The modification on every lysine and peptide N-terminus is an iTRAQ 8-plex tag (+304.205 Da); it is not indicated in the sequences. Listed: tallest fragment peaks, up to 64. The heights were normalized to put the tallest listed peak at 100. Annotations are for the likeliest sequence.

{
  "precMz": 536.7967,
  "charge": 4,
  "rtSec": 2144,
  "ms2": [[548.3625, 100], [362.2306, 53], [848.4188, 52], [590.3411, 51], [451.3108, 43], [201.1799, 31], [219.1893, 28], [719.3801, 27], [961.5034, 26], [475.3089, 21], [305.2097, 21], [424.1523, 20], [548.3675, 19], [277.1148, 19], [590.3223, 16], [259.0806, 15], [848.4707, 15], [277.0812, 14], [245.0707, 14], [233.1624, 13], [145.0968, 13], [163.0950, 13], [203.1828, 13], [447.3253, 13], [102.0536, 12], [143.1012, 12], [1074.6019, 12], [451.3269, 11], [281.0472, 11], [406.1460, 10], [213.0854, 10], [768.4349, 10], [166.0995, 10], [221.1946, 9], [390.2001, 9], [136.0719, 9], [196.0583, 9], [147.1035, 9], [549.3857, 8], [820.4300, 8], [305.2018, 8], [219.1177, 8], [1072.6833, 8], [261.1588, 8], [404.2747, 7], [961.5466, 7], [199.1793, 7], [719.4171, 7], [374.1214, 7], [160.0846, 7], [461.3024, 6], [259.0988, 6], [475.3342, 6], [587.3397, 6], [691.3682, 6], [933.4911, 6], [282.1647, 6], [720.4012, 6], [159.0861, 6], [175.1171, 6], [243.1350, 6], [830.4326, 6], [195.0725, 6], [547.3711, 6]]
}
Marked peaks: 451.3108 y1 +K; 548.3675 y2 +P; 362.2306 b1 +G; 475.3089 b2 +I; 590.3411 b3 +D; 719.3801 b4 +E; 848.4188 b5 +E; 961.5034 b6 +L; 1074.6019 b7 +L; 447.3253 a2; 820.4300 a5; 390.2001 internal-LFE; 424.1523 internal-FEM(ox); 102.0536 imm. E; 305.2097 cleaved tag
Putative peptide: GIDEELLFEM(ox)VPK
Assignment confidence: 0.99
Chemical formula: C83[13C]14H158N20[15N]2O29S
Theoretical neutral mass: 2143.1696 Da
Backbone bonds with an ion: 9 of 12
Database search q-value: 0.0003
Precursor neutral mass: 2143.158 Da
Order not fixed by the main ion series: F8-V11

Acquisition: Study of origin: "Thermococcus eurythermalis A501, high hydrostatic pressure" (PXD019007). The biological material was derived from Thermococcus eurythermalis. Quantitative proteomics of the hyperthermophilic, piezophilic archaeon Thermococcus eurythermalis A501 under extreme stresses, here high hydrostatic pressure. Cells grown at 40 MPa (at 85°C and 95°C) were compared with the optimal condition (85°C, pH 7, 2.3% NaCl, 10 MPa), using quadruplicate cultures and 8-plex iTRAQ labelling. Sample details: strain: A501; material: cells; medium: Thermococcales rich medium; genome: CP008887-CP008888. Peptides were generated by digestion with trypsin. For these measurements the instrument was TripleTOF 5600.